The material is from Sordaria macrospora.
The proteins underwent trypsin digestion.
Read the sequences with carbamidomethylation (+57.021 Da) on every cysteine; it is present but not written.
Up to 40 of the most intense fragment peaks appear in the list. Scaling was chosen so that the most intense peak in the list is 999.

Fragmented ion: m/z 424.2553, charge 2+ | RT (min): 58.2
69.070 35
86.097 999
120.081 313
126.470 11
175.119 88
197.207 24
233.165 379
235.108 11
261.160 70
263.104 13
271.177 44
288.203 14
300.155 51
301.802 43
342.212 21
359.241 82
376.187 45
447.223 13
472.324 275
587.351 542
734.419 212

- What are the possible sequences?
  IFDLAIR
Conf.: firm, 99%

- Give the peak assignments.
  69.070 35 unassigned
86.097 999 imm(L/I)
120.081 313 imm(F)
126.470 11 unassigned
175.119 88 y1
197.207 24 unassigned
233.165 379 a2
235.108 11 int. FD-CO
261.160 70 b2
263.104 13 int. FD
271.177 44 y2-NH3
288.203 14 y2
300.155 51 int. DLA
301.802 43 unassigned
342.212 21 y3-NH3
359.241 82 y3
376.187 45 b3
447.223 13 int. FDLA
472.324 275 y4
587.351 542 y5
734.419 212 y6

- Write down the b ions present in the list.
  b2 and b3.

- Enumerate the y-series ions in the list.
  y1, y2, y3, y4, y5 and y6.

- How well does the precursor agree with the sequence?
  Calculated m/z 424.2554 implies an error of -0.3 ppm.